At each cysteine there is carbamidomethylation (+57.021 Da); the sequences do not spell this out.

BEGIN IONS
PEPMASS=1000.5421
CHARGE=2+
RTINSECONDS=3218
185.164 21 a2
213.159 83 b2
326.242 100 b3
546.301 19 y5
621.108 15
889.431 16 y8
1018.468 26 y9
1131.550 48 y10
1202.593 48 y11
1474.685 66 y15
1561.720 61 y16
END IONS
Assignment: IVLLSGGSAALEDLDNAVSR
P(correct): 0.90
Mods: none | Precursor mass error: +5.5 ppm | Order not shown by the fragments: I1-V2, G6-A9, D13-D15, N16-R20

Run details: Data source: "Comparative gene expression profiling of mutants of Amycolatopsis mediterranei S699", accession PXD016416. The sample comes from Amycolatopsis mediterranei S699. The sample: material: cells. The enzyme used for digestion was trypsin. MS instrument: Q Exactive.